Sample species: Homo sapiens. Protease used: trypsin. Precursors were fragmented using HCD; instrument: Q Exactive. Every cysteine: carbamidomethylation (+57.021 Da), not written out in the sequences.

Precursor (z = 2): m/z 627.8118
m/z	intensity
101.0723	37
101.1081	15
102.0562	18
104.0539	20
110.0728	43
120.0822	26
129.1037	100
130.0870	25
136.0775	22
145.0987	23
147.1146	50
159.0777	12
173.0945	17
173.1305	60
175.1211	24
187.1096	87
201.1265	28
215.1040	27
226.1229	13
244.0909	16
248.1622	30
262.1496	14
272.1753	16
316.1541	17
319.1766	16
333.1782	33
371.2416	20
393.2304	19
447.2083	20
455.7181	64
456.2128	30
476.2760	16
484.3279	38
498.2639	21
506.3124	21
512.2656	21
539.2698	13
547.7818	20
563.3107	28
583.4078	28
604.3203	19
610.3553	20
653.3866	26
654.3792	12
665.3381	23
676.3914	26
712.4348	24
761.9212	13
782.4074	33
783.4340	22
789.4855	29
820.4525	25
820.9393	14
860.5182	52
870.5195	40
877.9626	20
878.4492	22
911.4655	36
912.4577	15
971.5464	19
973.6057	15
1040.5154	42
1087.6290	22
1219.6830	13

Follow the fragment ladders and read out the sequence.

Precursor m/z 627.8118 at 2+ works out to 1253.609 Da neutral mass.

Series: y; read from: C-terminus; start: water plus a proton (19.018):
y1 175.1211: +156.1033 = R
y3 393.2304: +218.1093 = a gap (could be A + F, in either order)
y4 506.3124: +113.0820 = L/I
y5 653.3866: +147.0742 = F
y7 911.4655: +258.0789 = maybe E + E
y8 1040.5154: +129.0499 = E
Last y ion to MH+: 214.10 = a gap (could be D + V, in either order)

What the steps support is [214.10 Da]E[258.0789 Da]FL[218.1093 Da]R; they leave the rest open. Any L could be I.

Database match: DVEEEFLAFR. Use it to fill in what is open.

The gap of 214.10 is DV, calculated 214.095.
The gap of 258.0789 is EE, calculated 258.085.
The gap of 218.1093 is AF, calculated 218.106.
Calculated mass 1253.593 Da; observed 1253.609 Da.

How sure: firm, 99%
Peaks accounted for:
m/z 187.1096: a2
m/z 1040.5154: y8
m/z 911.4655: y7
m/z 782.4074: y6
m/z 215.1040: b2
m/z 120.0822: F immonium
m/z 653.3866: y5
m/z 175.1211: y1
m/z 506.3124: y4
m/z 393.2304: y3
m/z 102.0562: E immonium
m/z 316.1541: a3